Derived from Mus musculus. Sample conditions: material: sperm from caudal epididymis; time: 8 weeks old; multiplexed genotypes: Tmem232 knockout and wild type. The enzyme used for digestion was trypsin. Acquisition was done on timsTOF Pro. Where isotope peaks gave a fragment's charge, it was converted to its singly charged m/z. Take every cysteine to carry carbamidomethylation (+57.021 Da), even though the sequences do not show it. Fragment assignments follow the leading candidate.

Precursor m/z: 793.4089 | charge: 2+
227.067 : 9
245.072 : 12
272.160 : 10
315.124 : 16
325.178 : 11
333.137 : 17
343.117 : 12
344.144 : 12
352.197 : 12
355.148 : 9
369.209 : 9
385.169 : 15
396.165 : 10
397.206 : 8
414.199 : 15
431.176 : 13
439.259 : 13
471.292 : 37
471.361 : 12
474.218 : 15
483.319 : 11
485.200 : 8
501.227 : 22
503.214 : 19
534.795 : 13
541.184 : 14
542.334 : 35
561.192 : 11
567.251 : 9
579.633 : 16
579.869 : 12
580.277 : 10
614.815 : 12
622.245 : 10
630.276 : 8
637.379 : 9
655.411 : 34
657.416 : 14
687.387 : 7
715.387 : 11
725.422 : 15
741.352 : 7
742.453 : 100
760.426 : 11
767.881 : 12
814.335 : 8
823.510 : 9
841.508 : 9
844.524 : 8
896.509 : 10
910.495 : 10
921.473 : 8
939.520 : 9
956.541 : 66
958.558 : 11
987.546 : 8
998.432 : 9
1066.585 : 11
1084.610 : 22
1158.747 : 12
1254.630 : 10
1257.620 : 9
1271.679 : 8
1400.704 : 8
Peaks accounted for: 471.292 -> y4 | 542.334 -> y5 | 655.411 -> y6 | 742.453 -> y7 | 841.508 -> y8 | 956.541 -> y9 | 1084.610 -> y10 | 431.176 -> b4 | 630.276 -> b6 | 725.422 -> y7-NH3 | 823.510 -> y8-H2O | 939.520 -> y9-NH3 | 1066.585 -> y10-H2O | 272.160 -> internal-SLA | 344.144 -> internal-VED | 414.199 -> internal-AQDV
Candidates, best first:
#1 SVEDAQDVSLALT(-h2o)QK, probability 85%
Mods: dehydration on T13; Molecular formula: C67H112N18O26; Mass error: +2.4 ppm; Explained intensity: 43%; Organism: Mus musculus; Stretches of unproven order: S1-D4, L12-K15